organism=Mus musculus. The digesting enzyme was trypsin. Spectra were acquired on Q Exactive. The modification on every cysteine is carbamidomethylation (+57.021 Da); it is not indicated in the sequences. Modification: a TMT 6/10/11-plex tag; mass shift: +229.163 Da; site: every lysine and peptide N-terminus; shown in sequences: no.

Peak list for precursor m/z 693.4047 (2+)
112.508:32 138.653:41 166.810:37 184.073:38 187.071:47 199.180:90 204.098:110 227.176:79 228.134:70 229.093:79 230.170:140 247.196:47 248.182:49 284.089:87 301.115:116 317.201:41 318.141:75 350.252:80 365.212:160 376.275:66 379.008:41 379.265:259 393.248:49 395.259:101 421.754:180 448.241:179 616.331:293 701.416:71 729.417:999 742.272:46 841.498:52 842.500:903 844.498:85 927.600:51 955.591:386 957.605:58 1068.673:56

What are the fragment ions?
y2 +NA	204.10
y3 +N	318.14
b1 +S	317.20
b2 +M	448.24
b4 +PA	616.33
b5 +L	729.42
b6 +I	842.50
b7 +I	955.59
b8 +I	1068.67
y2-NH3	187.07
y3-NH3	301.12
internal-LI-CO	199.18
internal-LI	227.18
internal-IN	228.13
internal-NN	229.09
whole tag	230.17

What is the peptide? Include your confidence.
SMPALIIINNA
Confidence in the match: confident

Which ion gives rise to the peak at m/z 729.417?
What appears at m/z 729.417 is b5, namely the first 5 residues (SMPAL), charge 1+.

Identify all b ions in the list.
b1, b2, b4, b5, b6, b7 and b8.